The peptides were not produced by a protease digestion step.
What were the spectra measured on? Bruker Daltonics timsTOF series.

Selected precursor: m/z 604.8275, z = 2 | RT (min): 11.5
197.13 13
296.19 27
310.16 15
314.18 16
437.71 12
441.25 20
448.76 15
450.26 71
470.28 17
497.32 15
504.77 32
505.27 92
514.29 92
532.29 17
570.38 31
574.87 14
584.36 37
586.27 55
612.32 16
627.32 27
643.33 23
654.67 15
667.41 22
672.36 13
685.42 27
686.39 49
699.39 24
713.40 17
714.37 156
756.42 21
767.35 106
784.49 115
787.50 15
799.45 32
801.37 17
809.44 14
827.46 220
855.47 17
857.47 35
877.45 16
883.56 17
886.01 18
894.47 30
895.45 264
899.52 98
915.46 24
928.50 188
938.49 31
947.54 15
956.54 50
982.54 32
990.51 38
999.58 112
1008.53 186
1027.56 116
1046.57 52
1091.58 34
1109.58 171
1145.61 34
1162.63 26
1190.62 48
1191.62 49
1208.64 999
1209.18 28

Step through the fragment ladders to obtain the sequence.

From precursor m/z 604.8275 and charge 2+, the neutral mass comes to 1207.640 Da.

Reading the y ions from the C-terminus, with water plus a proton (19.018) as the start:
y? 767.35: +748.33 = an unresolved gap
y? 895.45: +128.10 = K
y? 1008.53: +113.08 = L/I
y? 1109.58: +101.05 = T
What is left from the last y ion to MH+: 99.07 = V

b ladder, read from the N-terminal end, beginning with a proton (1.007):
b? 685.42: +684.41 = an unresolved gap
b? 784.49: +99.07 = V
b? 899.52: +115.03 = D
b? 956.54: +57.02 = G
b? 1027.56: +71.02 = A
From: last b ion; to: whole peptide (MH+ - H2O); difference: 163.08 = Y

Joining the ladders at b 685.42 and y 767.35: 243.12 = a gap, perhaps D + K, or G + W, or R + S

So far the sequence reads VTLK<gap 243.12>VDGAY, with masses in place of the unread parts. Mass does not tell L from I, so L stands for either.

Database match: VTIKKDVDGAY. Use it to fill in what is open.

Gap 243.12 -> KD (243.122)
Its calculated mass is 1207.645 Da, and the precursor gives 1207.640.

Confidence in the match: 0.99
Matched peaks:
ion	m/z
y7	767.35
y8 +K	895.45
y9 +I	1008.53
y9^2+	504.77
y10 +T	1109.58
b6	685.42
b7 +V	784.49
b8 +D	899.52
b8^2+	450.26
b9 +G	956.54
b10 +A	1027.56
b10^2+	514.29
y8-H2O	877.45
y9-H2O	990.51
y10-H2O	1091.58
b3-H2O	296.19
b6-H2O	667.41
b8-H2O^2+	441.25
a10	999.58
parent	1208.64